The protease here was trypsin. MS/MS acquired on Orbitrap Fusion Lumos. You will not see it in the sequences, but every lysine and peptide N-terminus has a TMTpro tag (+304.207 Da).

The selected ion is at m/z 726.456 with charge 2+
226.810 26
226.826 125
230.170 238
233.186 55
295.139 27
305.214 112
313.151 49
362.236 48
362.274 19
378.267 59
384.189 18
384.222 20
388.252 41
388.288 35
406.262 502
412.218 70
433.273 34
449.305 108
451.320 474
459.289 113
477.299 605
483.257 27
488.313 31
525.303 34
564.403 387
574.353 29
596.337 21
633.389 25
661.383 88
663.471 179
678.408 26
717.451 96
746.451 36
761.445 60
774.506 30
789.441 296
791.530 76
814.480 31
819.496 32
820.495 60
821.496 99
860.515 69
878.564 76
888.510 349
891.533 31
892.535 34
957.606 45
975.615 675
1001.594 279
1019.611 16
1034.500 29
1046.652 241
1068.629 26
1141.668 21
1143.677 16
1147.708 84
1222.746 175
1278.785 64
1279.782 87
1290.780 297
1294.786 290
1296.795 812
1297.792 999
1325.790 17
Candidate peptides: {"TAPSQVLK": "99%"}
Mods: only the fixed ones
Elemental formula: C53[13C]14H116N12[15N]4O18
Backbone bonds with an ion: 7 of 7
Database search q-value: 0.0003
Fragment annotation:
226.810 26 none
226.826 125 none
230.170 238 none
233.186 55 none
295.139 27 int PSQ-H2O
305.214 112 tag ion
313.151 49 int PSQ
362.236 48 none
362.274 19 none
378.267 59 a1
384.189 18 int APSQ
384.222 20 none
388.252 41 none
388.288 35 none
406.262 502 b1
412.218 70 int PSQV
433.273 34 none
449.305 108 a2
451.320 474 y1
459.289 113 b2-H2O
477.299 605 b2
483.257 27 none
488.313 31 y6++
525.303 34 int PSQVL
564.403 387 y2
574.353 29 b3
596.337 21 none
633.389 25 a4
661.383 88 b4
663.471 179 y3
678.408 26 none
717.451 96 precursor-H2O++
746.451 36 none
761.445 60 a5
774.506 30 y4-NH3
789.441 296 b5
791.530 76 y4
814.480 31 none
819.496 32 none
820.495 60 none
821.496 99 none
860.515 69 a6
878.564 76 y5
888.510 349 b6
891.533 31 none
892.535 34 none
957.606 45 y6-H2O
975.615 675 y6
1001.594 279 b7
1019.611 16 none
1034.500 29 none
1046.652 241 y7
1068.629 26 none
1141.668 21 none
1143.677 16 none
1147.708 84 none
1222.746 175 none
1278.785 64 none
1279.782 87 none
1290.780 297 none
1294.786 290 none
1296.795 812 none
1297.792 999 none
1325.790 17 none